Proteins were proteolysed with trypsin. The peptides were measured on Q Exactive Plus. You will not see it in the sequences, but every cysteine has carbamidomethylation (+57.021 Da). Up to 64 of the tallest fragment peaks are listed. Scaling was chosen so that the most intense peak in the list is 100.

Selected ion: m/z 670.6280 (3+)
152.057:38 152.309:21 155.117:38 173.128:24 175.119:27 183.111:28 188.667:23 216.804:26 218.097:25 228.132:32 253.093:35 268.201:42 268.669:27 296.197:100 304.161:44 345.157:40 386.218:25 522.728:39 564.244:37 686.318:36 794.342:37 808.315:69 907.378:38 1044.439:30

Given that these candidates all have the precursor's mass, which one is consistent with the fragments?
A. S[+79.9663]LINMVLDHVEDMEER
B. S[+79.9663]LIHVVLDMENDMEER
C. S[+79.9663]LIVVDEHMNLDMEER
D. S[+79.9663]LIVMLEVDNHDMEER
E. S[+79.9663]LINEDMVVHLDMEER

(A)
Matches among the b and y ions: 8 for A, 3 for B, 3 for C, 3 for D and 3 for E.

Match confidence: 99%
Peak annotations:
175.119 y1
183.111 b2-H3PO4
253.093 a2
296.197 b3-H3PO4
304.161 y2
345.157 internal NMV
522.728 y8++
564.244 y4
686.318 y11++
808.315 y6
907.378 y7
1044.439 y8